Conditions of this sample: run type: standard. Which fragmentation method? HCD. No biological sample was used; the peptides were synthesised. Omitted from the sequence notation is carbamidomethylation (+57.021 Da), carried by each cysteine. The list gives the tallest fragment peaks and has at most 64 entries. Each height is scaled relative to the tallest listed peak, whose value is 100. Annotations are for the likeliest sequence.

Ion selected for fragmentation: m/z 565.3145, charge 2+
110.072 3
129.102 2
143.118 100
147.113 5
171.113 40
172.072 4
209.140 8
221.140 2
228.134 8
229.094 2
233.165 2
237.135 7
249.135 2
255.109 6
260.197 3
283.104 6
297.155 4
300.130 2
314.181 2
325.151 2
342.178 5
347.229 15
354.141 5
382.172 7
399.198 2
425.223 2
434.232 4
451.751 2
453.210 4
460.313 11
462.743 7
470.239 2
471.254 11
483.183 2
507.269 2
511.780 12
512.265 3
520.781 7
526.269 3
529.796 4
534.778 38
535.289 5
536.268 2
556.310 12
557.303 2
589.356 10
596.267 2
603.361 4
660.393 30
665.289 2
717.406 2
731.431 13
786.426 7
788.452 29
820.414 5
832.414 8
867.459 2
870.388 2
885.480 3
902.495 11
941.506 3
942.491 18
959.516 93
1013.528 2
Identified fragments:
147.113 y1 +K
260.197 y2 +L
347.229 y3 +S
460.313 y4 +I
589.356 y5 +E
660.393 y6 +A
731.431 y7 +A
788.452 y8 +G
902.495 y9 +N
451.751 y9++
959.516 y10 +G
529.796 y11++ +V
171.113 b2 +AV
228.134 b3 +G
342.178 b4 +N
399.198 b5 +G
470.239 b6 +A
129.102 y1-H2O
941.506 y10-H2O
942.491 y10-NH3
471.254 y10-H2O++
325.151 b4-NH3
382.172 b5-NH3
453.210 b6-NH3
143.118 a2
314.181 a4
556.310 precursor-H2O++
172.072 int(GN)
229.094 int(GNG)
300.130 int(GNGA)
Best hit: AVGNGAAEISLK, secure
Modified residues: none | Explained intensity: 72% | Bonds covered: 11 of 11 | Observed mass: 1128.614 Da | Residues the ladder does not order: none